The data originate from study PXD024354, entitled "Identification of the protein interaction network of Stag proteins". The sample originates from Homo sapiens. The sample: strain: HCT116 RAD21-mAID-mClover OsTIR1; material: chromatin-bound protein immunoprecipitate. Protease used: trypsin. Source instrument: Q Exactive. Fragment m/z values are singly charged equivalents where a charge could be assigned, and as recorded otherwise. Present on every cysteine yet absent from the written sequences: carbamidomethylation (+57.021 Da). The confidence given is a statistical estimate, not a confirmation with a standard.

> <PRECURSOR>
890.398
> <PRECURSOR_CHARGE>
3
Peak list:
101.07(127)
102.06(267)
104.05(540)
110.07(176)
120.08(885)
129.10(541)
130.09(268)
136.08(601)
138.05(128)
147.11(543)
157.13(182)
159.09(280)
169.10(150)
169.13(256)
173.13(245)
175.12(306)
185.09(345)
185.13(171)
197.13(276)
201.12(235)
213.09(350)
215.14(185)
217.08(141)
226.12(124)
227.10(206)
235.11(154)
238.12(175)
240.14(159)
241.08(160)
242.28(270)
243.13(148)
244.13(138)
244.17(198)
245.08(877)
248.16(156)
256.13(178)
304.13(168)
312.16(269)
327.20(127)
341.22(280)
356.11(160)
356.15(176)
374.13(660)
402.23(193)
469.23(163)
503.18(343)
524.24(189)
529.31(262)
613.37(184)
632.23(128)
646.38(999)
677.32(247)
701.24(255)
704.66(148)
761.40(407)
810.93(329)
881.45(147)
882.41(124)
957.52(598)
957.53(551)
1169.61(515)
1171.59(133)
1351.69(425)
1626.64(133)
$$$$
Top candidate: [-17.0265]-QFDEESLESFSSMPDPVDPTTVTK (fairly confident)
Modifications: cyclisation to pyroglutamate on the N-terminus
Calculated monoisotopic mass: 2668.1738 Da
Explained intensity: 41%
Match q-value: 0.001
Observed mass: 2668.172 Da
Order taken from the database: Q1-D3, S6-M13, P14-D15, P16-V17, P19-V22
Peak labels: 147.11 = y1+; 248.16 = y2+; 646.38 = y6+; 761.40 = y7+; 957.53 = y9+; 1169.61 = y11+; 374.13 = b3+; 503.18 = b4+; 632.23 = b5+; 129.10 = y1-H2O+; 130.09 = y1-NH3+; 701.24 = b6-H2O+; 312.16 = int. DPV; 524.24 = int. PDPVD; 101.07 = imm(Q); 102.06 = imm(E); 104.05 = imm(M); 120.08 = imm(F)